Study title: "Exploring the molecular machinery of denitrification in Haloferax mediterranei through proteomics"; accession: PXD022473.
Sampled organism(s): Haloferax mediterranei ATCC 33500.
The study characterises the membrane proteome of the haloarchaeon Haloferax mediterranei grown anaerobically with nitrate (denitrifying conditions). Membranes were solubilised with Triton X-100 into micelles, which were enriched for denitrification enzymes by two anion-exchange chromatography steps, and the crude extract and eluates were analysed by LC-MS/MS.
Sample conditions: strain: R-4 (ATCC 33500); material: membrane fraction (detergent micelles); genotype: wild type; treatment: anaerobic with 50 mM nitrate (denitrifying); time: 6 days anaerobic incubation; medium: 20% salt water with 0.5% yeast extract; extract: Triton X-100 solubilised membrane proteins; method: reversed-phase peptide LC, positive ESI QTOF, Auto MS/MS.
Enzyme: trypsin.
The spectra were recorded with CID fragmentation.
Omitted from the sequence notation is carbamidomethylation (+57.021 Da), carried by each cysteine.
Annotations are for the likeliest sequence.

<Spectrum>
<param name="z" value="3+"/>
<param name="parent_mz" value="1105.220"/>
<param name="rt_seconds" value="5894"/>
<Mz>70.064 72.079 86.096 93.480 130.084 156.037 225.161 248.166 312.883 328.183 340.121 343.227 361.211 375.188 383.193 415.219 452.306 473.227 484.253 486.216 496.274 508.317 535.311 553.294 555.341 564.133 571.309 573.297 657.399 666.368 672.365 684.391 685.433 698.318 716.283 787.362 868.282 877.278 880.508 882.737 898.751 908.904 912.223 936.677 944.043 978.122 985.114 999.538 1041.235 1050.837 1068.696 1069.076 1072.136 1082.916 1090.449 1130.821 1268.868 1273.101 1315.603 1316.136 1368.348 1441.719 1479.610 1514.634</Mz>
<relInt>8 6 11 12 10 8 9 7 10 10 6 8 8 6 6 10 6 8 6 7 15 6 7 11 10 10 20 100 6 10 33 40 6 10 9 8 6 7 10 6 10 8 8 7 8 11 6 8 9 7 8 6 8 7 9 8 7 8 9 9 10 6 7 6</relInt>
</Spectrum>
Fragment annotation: 573.297 (y(5)); 684.391 (b(7)); 672.365 (y(6)); 571.309 (b(6)); 496.274 (b(5)-H2O); 553.294 (b(6)-H2O); 86.096 (immonium L/I); 880.508 (b(9)); 328.183 (int. VDL); 130.084 (y(1)-NH3); 415.219 (b(4)); 999.538 (y(9)); 70.064 (immonium P); 1441.719 (y(27)-NH3^2+); 72.079 (immonium V)
Call: EAITVGIPVIAMCDSNNQTSNVDLVVPTNNK [0.60]; alternatively something else [0.40]